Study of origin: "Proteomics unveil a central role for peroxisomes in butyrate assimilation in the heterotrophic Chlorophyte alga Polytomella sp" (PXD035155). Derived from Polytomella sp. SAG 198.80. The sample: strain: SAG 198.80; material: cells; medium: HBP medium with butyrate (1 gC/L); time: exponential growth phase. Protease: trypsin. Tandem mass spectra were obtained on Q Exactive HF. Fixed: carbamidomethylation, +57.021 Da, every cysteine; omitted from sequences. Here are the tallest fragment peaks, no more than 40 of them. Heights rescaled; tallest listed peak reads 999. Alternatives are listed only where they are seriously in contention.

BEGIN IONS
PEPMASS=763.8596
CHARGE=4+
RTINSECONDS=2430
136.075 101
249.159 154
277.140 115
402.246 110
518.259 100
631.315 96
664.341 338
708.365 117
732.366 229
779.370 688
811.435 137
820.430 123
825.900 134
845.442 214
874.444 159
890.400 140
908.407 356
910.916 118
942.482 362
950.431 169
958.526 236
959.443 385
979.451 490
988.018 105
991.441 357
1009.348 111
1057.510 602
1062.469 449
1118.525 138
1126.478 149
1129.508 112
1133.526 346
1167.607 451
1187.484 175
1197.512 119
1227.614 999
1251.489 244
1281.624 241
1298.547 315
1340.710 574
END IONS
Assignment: LYSNFGLLYPHGHNELAM[+15.9949]AEDFDQVR
Est. probability: 0.90
Could also be: nothing close
Elemental formula: C137H198N36O42S | Monoisotopic mass: 3051.4185 Da | Precursor mass error: -3.0 ppm | Backbone bonds with an ion: 9 of 25 | Residues the ladder does not order: L1-L7, L8-Y9, P10-L16, F22-D23, Q24-R26
Fragment assignments: 779.37 is y6+, 979.45 is y8+, 959.44 is y17-CH4SO++, 991.44 is y17++, 908.41 is y7+, 1133.53 is y10-CH4SO+, 664.34 is y5+, 249.16 is a2+, 1126.48 is y9+, 890.40 is y7-H2O+, 1197.51 is y10+, 1129.51 is y19++, 402.25 is y3+, 136.08 is imm. Y